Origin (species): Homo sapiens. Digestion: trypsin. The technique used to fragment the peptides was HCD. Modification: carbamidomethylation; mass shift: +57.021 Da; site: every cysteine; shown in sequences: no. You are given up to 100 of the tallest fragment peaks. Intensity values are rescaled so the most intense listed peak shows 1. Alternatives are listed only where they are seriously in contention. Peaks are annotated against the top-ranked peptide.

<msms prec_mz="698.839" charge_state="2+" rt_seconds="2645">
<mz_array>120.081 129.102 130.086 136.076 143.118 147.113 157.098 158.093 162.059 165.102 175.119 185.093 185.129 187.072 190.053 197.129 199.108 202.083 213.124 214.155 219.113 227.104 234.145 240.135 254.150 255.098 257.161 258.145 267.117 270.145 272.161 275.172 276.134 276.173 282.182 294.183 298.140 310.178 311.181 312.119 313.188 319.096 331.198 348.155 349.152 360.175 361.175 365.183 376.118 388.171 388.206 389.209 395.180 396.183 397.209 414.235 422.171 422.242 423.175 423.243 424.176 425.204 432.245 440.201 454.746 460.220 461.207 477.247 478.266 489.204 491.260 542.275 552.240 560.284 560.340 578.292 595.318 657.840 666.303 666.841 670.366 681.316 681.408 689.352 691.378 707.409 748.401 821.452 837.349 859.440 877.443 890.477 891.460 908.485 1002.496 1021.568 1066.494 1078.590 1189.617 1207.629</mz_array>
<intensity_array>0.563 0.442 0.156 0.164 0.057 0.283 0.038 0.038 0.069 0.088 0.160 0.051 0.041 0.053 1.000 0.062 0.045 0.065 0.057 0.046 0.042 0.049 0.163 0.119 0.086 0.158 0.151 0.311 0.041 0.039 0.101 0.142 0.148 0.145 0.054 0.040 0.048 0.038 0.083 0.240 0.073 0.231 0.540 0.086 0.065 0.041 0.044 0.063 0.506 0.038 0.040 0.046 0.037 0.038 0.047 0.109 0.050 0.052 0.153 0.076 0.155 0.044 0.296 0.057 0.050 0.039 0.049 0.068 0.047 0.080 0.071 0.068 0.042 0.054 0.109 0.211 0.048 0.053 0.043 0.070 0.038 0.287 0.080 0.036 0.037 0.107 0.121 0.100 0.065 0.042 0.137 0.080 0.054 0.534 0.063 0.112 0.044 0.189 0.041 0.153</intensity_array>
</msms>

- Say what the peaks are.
  120.081 (immonium F); 129.102 (y1-H2O); 130.086 (y1-NH3); 147.113 (y1); 157.098 (PS-CO internal); 162.059 (a1); 185.093 (PS internal); 187.072 (EG internal); 190.053 (b1); 199.108 (TP internal); 202.083 (SN internal); 234.145 (y2); 240.135 (GIS-H2O internal); 255.098 (b2-CH4SO); 258.145 (GIS internal); 276.173 (FK internal); 312.119 (b3-CH4SO); 313.188 (y3-H2O); 319.096 (b2); 331.198 (y3); 349.152 (SNF internal); 376.118 (b3); 414.235 (y4-H2O); 425.204 (b4-CH4SO); 432.245 (y4); 454.746 (y8²⁺); 461.207 (a4); 477.247 (SNFK internal); 489.204 (b4); 491.260 (NFKT internal); 560.340 (y5); 595.318 (y11-H2O²⁺); 666.841 (precursor-CH4SO²⁺); 707.409 (y6); 821.452 (y7); 837.349 (b7); 890.477 (y8-H2O); 891.460 (y8-NH3); 908.485 (y8); 1002.496 (b9-CH4SO); 1021.568 (y9); 1066.494 (b9); 1078.590 (y10); 1189.617 (y11-H2O); 1207.629 (y11)

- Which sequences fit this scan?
  [+42.0106]-M[+15.9949]EGISNFKTPSK (90%)

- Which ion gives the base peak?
  The ion b1 gives the peak at m/z 190.053; it corresponds to the first residue (M), charge 1+.

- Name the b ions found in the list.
  b1, b2, b3, b4, b7 and b9.

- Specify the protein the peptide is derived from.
  Lymphokine-activated killer T-cell-originated protein kinase (PBK, Q96KB5), residues 1 to 12.

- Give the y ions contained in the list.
  y1, y2, y3, y4, y5, y6, y7, y8, y9, y10 and y11.